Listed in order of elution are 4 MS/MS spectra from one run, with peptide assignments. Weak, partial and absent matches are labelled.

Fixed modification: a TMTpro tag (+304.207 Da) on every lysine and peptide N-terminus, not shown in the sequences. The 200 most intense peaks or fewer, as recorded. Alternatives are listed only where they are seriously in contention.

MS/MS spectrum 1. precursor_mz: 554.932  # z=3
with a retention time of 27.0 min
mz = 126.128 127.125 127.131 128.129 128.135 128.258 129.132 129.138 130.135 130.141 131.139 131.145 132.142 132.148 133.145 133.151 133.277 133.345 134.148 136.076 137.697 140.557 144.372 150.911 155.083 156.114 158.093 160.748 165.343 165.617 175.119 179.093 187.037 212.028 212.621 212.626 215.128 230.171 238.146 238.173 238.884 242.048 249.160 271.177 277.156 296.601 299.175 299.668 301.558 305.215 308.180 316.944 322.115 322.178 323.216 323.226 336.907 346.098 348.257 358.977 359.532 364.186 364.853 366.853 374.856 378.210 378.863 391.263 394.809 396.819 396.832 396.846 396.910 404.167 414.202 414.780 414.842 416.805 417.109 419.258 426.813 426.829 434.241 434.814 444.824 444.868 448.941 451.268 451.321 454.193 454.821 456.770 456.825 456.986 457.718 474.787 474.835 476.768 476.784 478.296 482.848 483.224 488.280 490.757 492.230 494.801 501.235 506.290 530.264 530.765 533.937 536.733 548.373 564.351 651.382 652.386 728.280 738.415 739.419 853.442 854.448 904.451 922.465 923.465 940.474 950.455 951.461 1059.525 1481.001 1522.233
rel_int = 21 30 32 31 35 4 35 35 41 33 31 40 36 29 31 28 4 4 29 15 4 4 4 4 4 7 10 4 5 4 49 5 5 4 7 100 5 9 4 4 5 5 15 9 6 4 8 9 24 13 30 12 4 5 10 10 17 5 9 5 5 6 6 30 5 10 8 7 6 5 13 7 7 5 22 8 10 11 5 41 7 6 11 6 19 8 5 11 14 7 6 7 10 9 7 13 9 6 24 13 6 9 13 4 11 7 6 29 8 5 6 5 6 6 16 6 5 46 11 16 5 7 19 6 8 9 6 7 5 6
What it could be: {"NSHS[Phospho]DSSIYIR": "99%"}
Modified residues: phosphorylation on S4
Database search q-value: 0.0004
Residues the ladder does not order: Y9-I10
Identified fragments:
- 126.128: tag reporter
- 127.125: tag reporter
- 127.131: tag reporter
- 128.129: tag reporter
- 128.135: tag reporter
- 129.132: tag reporter
- 129.138: tag reporter
- 130.135: tag reporter
- 130.141: tag reporter
- 131.139: tag reporter
- 131.145: tag reporter
- 132.142: tag reporter
- 132.148: tag reporter
- 133.145: tag reporter
- 133.151: tag reporter
- 134.148: tag reporter
- 136.076: imm(Y)
- 158.093: y1-17
- 175.119: y1
- 271.177: y2-17
- 305.215: whole tag
- 322.178: b3^2
- 364.186: internal SIY
- 391.263: a1
- 414.202: b5-98^2
- 419.258: b1
- 434.241: y3-17
- 451.268: y3
- 457.718: b6-98^2
- 478.296: a2
- 488.280: b2-18
- 501.235: b7-98^2
- 506.290: b2
- 530.264: y9-98^2
- 530.765: y9-98^2 iso1
- 564.351: y4
- 651.382: y5
- 652.386: y5 iso1
- 738.415: y6
- 739.419: y6 iso1
- 853.442: y7
- 854.448: y7 iso1
- 922.465: y8-98
- 923.465: y8-98 iso1
- 1059.525: y9-98

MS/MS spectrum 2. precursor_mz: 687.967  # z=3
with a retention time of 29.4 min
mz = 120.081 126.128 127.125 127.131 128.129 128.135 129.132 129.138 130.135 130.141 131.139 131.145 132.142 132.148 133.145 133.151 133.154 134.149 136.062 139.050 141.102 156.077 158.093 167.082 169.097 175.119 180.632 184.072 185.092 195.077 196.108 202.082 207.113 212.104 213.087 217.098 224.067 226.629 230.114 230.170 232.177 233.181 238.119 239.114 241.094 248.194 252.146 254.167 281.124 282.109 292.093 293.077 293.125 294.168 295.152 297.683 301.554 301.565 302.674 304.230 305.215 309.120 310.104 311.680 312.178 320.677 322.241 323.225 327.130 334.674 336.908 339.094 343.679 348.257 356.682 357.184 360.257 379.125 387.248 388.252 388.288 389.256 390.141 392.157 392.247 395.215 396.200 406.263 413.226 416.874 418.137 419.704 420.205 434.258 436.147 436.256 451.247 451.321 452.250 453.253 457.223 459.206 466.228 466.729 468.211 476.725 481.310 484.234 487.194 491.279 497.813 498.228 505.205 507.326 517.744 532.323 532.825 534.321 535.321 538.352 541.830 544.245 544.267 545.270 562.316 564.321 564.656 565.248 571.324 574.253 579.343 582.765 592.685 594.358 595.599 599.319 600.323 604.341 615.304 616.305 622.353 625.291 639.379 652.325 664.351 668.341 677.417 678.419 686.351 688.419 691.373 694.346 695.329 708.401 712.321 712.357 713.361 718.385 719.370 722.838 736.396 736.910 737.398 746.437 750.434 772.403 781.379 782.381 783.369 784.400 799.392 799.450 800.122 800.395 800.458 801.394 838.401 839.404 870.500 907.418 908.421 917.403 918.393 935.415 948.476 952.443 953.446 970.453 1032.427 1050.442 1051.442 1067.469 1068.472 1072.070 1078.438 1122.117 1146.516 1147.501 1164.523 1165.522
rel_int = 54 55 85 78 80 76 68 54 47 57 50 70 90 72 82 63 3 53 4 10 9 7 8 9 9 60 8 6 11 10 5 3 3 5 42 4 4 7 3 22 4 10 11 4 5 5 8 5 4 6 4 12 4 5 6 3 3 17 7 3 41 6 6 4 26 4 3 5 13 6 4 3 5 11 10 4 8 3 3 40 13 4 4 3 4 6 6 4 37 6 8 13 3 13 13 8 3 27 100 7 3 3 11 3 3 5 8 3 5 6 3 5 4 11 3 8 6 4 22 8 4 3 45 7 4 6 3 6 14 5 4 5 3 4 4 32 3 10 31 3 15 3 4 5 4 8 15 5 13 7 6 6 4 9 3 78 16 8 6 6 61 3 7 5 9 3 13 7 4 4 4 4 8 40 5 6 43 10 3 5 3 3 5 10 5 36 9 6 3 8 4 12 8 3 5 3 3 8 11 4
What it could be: {"M[Oxidation]FSNPDNGS[Phospho]PAMTHR": "99%"}
Modified residues: oxidation on M1 and phosphorylation on S9
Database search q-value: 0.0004
Residues the ladder does not order: P5-S9
Identified fragments:
- 120.081: imm(F)
- 126.128: tag reporter
- 127.125: tag reporter
- 127.131: tag reporter
- 128.129: tag reporter
- 128.135: tag reporter
- 129.132: tag reporter
- 129.138: tag reporter
- 130.135: tag reporter
- 130.141: tag reporter
- 131.139: tag reporter
- 131.145: tag reporter
- 132.142: tag reporter
- 132.148: tag reporter
- 133.145: tag reporter
- 133.151: tag reporter
- 133.154: tag reporter
- 134.149: tag reporter
- 141.102: internal PA-28
- 158.093: y1-17
- 169.097: internal PA
- 175.119: y1
- 184.072: internal SN-18
- 185.092: internal PD-28
- 202.082: internal SN
- 212.104: internal NP
- 213.087: internal PD
- 239.114: internal TH
- 294.168: y2-18
- 295.152: y2-17
- 305.215: whole tag
- 312.178: y2
- 327.130: internal NPD
- 356.682: y6^2
- 357.184: y6^2 iso1
- 395.215: y3-18
- 396.200: y3-17
- 413.226: y3
- 419.704: y8-98^2
- 420.205: y8-98^2 iso1
- 452.250: b1
- 453.253: b1 iso1
- 476.725: y9-98^2
- 535.321: b2-64
- 544.267: y4
- 545.270: y4 iso1
- 571.324: a2
- 582.765: y11-98^2
- 599.319: b2
- 600.323: b2 iso1
- 615.304: y5
- 616.305: y5 iso1
- 622.353: b3-64
- 668.341: b3-18
- 686.351: b3
- 694.346: y6-18
- 695.329: y6-17
- 712.357: y6
- 713.361: y6 iso1
- 736.396: b4-64
- 737.398: b4-64 iso1
- 772.403: a4
- 781.379: y7-98
- 782.381: y7-98 iso1
- 783.369: b4-17
- 800.395: b4
- 801.394: b4 iso1
- 838.401: y8-98
- 839.404: y8-98 iso1
- 948.476: b6-64
- 952.443: y9-98
- 953.446: y9-98 iso1
- 1067.469: y10-98
- 1068.472: y10-98 iso1
- 1164.523: y11-98
- 1165.522: y11-98 iso1

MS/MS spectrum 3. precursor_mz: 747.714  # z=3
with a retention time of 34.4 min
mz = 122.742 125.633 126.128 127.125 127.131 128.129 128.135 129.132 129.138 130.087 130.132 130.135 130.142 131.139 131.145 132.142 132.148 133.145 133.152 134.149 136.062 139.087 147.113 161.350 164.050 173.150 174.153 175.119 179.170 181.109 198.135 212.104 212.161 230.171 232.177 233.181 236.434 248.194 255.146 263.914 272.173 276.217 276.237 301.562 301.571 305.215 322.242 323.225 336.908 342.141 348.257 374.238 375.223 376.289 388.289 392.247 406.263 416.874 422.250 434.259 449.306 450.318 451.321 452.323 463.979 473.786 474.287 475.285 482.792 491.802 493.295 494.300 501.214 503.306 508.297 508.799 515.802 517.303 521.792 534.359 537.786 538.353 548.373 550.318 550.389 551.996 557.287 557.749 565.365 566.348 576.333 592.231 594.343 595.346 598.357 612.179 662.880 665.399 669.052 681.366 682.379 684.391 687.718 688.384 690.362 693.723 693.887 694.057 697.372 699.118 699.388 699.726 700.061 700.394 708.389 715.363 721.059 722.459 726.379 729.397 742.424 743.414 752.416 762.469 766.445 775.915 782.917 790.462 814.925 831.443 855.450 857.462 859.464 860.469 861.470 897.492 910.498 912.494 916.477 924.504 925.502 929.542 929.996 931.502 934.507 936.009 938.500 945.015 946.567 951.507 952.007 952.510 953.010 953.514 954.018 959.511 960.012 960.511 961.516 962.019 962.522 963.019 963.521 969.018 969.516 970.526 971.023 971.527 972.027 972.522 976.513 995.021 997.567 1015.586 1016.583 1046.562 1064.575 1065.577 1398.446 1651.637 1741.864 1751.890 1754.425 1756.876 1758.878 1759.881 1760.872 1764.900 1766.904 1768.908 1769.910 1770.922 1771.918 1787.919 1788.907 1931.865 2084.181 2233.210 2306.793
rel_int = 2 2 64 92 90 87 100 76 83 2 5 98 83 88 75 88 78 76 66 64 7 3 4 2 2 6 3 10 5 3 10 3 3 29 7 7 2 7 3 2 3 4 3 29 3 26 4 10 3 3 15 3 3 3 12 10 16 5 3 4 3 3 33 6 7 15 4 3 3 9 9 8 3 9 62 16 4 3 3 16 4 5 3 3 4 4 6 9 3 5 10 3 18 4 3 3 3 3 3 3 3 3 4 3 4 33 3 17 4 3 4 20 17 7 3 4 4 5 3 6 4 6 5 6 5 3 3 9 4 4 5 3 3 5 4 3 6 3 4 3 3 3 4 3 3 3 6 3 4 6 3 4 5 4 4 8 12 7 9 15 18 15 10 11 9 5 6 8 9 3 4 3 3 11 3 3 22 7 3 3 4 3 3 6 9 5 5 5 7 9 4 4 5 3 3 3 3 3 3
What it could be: {"TSTPVRS[Phospho]PGGSTMM[Oxidation]K": "98%"}
Modified residues: phosphorylation on S7 and oxidation on M14
Residues the ladder does not order: P4-V5, P8-T12
Identified fragments:
- 126.128: tag reporter
- 127.125: tag reporter
- 127.131: tag reporter
- 128.129: tag reporter
- 128.135: tag reporter
- 129.132: tag reporter
- 129.138: tag reporter
- 130.132: tag reporter
- 130.135: tag reporter
- 130.142: tag reporter
- 131.139: tag reporter
- 131.145: tag reporter
- 132.142: tag reporter
- 132.148: tag reporter
- 133.145: tag reporter
- 133.152: tag reporter
- 134.149: tag reporter
- 212.104: internal PGG
- 305.215: whole tag
- 406.263: b1
- 451.321: y1
- 452.323: y1 iso1
- 473.786: b6^2
- 474.287: b6^2 iso1
- 475.285: b2-18
- 493.295: b2
- 508.297: b7-98^2
- 508.799: b7-98^2 iso1
- 534.359: y2-64
- 557.287: b7^2
- 566.348: a3
- 576.333: b3-18
- 594.343: b3
- 595.346: b3 iso1
- 598.357: y2
- 665.399: y3-64
- 726.379: p-64^3
- 729.397: y3
- 762.469: a5
- 766.445: y4-64
- 790.462: b5
- 910.498: y6-64
- 929.542: b6-17
- 946.567: b6
- 1015.586: b7-98
- 1016.583: b7-98 iso1
- 1064.575: y8-64
- 1065.577: y8-64 iso1

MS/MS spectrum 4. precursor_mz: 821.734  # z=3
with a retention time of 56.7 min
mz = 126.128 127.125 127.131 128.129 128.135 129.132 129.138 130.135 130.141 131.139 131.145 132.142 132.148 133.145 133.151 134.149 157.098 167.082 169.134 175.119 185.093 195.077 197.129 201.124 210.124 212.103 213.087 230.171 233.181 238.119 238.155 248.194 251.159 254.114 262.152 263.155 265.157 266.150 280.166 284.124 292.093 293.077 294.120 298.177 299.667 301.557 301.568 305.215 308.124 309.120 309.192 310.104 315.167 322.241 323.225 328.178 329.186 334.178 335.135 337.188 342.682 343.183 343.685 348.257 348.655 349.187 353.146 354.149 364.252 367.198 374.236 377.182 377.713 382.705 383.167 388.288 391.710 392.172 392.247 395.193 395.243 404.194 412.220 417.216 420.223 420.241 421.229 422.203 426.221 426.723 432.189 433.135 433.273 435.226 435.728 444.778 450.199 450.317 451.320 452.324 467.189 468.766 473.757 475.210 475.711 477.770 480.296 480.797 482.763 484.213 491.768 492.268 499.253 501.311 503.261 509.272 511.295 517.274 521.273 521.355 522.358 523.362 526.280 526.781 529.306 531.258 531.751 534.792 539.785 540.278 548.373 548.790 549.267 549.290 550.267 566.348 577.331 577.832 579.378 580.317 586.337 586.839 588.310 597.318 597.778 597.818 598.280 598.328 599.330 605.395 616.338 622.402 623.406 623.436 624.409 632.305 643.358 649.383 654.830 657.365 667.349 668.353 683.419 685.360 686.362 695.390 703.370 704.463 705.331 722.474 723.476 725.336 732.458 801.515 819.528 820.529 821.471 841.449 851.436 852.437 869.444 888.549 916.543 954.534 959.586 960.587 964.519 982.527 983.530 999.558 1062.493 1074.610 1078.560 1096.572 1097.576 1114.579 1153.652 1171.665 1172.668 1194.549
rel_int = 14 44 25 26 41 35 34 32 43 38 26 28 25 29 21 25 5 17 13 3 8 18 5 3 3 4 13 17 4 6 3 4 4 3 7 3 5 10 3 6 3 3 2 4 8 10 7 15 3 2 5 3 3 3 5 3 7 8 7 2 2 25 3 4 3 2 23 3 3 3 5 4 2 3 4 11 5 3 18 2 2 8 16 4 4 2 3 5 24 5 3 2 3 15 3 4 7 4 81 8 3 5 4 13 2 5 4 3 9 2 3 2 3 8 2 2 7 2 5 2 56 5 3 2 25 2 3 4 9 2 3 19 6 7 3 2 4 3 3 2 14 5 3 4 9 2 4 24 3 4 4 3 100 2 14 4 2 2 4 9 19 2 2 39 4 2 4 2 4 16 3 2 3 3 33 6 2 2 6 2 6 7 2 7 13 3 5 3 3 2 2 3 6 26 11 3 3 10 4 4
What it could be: {"SHSS[Phospho]PSLNPDAS[Phospho]PVTAK": "80%", "SHS[Phospho]SPSLNPDAS[Phospho]PVTAK": "15%"}
The doubt is over which residue is modified.
Identified fragments under the best match:
- 126.128: tag reporter
- 127.125: tag reporter
- 127.131: tag reporter
- 128.129: tag reporter
- 128.135: tag reporter
- 129.132: tag reporter
- 129.138: tag reporter
- 130.135: tag reporter
- 130.141: tag reporter
- 131.139: tag reporter
- 131.145: tag reporter
- 132.142: tag reporter
- 132.148: tag reporter
- 133.145: tag reporter
- 133.151: tag reporter
- 134.149: tag reporter
- 157.098: internal PS-28
- 167.082: internal PS-18
- 169.134: internal PV-28
- 185.093: internal PS
- 197.129: internal PV
- 201.124: internal SL
- 212.103: internal NP
- 213.087: internal PD
- 265.157: b2^2
- 280.166: internal PSL-18
- 284.124: internal PDA
- 298.177: internal PSL
- 299.667: b3-18^2
- 305.215: whole tag
- 315.167: internal SLN
- 343.183: b4-98^2
- 343.685: b4-98^2 iso1
- 364.252: a1
- 383.167: b4-18^2
- 391.710: b5-98^2
- 392.172: b4^2
- 392.247: b1
- 412.220: internal PSLN
- 435.226: b6-98^2
- 435.728: b6-98^2 iso1
- 444.778: y6-98^2
- 451.320: y1
- 452.324: y1 iso1
- 475.210: b6-18^2
- 475.711: b6-18^2 iso1
- 480.296: y7-98^2
- 480.797: y7-98^2 iso1
- 484.213: b6^2
- 491.768: b7-98^2
- 492.268: b7-98^2 iso1
- 501.311: a2
- 509.272: internal PSLNP
- 511.295: b2-18
- 522.358: y2
- 523.362: y2 iso1
- 529.306: b2
- 531.751: b7-18^2
- 548.790: b8-98^2
- 549.290: b8-98^2 iso1
- 586.337: y9-98^2
- 586.839: y9-98^2 iso1
- 597.318: b9-98^2
- 597.778: b8^2
- 597.818: b9-98^2 iso1
- 598.280: b8^2 iso1
- 598.328: b3-18
- 599.330: b3-18 iso1
- 605.395: y3-18
- 616.338: b3
- 623.406: y3
- 624.409: y3 iso1
- 643.358: y10-98^2
- 654.830: b10-98^2
- 685.360: b4-98
- 686.362: b4-98 iso1
- 704.463: y4-18
- 722.474: y4
- 723.476: y4 iso1
- 801.515: y5-18
- 819.528: y5
- 820.529: y5 iso1
- 869.444: b6-98
- 888.549: y6-98
- 959.586: y7-98
- 960.587: y7-98 iso1
- 982.527: b7-98
- 983.530: b7-98 iso1
- 1062.493: b7-18
- 1074.610: y8-98
- 1096.572: b8-98
- 1097.576: b8-98 iso1
- 1171.665: y9-98
- 1172.668: y9-98 iso1
- 1194.549: b8

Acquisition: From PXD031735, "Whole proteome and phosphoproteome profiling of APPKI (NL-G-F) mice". Source organism: Mus musculus. Conditions of this sample: material: brain. The peptides come from proteins digested with trypsin. Mass spectrometer Q Exactive HF, fragmentation HCD.